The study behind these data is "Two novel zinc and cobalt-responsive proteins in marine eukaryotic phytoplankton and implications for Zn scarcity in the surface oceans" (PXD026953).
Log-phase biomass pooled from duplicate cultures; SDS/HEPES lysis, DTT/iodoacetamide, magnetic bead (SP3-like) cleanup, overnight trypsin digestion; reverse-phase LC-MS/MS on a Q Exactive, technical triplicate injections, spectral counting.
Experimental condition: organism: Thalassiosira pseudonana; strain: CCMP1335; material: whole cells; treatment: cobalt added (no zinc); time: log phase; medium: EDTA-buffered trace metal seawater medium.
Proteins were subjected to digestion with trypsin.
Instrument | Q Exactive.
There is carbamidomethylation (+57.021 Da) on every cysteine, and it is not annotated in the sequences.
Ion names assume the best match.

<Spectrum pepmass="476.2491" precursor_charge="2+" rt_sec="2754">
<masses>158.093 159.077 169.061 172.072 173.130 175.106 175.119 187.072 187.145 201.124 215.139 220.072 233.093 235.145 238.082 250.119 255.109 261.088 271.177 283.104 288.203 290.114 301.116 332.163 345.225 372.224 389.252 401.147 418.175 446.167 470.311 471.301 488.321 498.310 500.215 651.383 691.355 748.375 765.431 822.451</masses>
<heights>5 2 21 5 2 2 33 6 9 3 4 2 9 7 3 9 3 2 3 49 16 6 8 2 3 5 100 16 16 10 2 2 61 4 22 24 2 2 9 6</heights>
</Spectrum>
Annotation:
y1 +R 175.119
y2 +L 288.203
y3 +T 389.252
y4 +V 488.321
y5 +Y 651.383
y6 +N 765.431
y7 +G 822.451
b2 +EG 187.072
b3 +N 301.116
y1-17 158.093
y2-17 271.177
y3-17 372.224
y4-18 470.311
b2-18 169.061
b3-18 283.104
b4-18 446.167
a2 159.077
internal-GN 172.072
internal-VT-28 173.130
internal-TL-28 187.145
internal-VT 201.124
internal-TL 215.139
Leading candidate: EGNYVTLR (99%)
PTMs: none | Molecular formula: C41H66N12O14 | Share of listed intensity explained: 78% | Bond coverage: 7 of 7 | Precursor neutral mass: 950.484 Da | Residues the ladder does not order: none